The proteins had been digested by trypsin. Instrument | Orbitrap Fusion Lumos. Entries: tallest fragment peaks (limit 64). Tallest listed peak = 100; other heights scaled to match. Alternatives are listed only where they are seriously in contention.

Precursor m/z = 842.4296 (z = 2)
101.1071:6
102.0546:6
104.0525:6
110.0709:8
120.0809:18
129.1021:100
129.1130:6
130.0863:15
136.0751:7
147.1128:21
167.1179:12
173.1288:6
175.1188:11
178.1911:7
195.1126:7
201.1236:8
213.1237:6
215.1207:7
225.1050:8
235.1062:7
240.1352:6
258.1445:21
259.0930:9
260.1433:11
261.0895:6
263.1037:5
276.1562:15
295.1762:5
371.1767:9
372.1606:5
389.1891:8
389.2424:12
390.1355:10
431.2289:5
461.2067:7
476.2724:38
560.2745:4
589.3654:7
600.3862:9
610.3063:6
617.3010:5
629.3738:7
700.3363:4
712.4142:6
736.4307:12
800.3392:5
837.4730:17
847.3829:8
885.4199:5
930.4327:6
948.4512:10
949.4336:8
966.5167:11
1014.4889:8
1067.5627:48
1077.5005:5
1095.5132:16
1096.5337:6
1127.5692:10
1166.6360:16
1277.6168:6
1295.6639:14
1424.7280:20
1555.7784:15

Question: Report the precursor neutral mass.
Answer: Take the m/z, subtract 1.00728, multiply what remains by 2, and you get 1682.845 Da.

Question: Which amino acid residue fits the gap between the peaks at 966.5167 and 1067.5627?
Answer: The match is threonine (T): gap 101.0460, residue mass 101.0477.

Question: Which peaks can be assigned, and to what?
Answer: 147.11 = y1 +K, 276.16 = y2 +E, 389.24 = y3 +L, 476.27 = y4 +S, 589.37 = y5 +L, 736.43 = y6 +F, 837.47 = y7 +T, 966.52 = y8 +E, 1067.56 = y9 +T, 1166.64 = y10 +V, 1295.66 = y11 +E, 1424.73 = y12 +E, 1555.78 = y13 +M, 260.14 = b2 +KM, 389.19 = b3 +E, 617.30 = b5 +EV, 847.38 = b7 +TE, 948.45 = b8 +T, 1095.51 = b9 +F, 129.10 = y1-H2O, 130.09 = y1-NH3, 258.14 = y2-H2O, 371.18 = b3-H2O, 372.16 = b3-NH3, 700.34 = b6-H2O, 930.43 = b8-H2O, 1077.50 = b9-H2O, 1277.62 = b11-H2O, 101.11 = a1, 173.13 = int VT-CO, 201.12 = int VT, 259.09 = int EE, 261.09 = int ME, 390.14 = int MEE, 102.05 = E immonium, 104.05 = M immonium, 120.08 = F immonium

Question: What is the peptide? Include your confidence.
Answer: KMEEVTETFLSLEK, probability 0.99

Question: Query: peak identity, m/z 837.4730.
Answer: Ion y7 is the peak at m/z 837.4730: the last 7 residues (TFLSLEK), charge 1+.

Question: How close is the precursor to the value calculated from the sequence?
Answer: The expected m/z is 842.4291, making the error +0.6 ppm.

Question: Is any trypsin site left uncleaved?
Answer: 1 (after K1).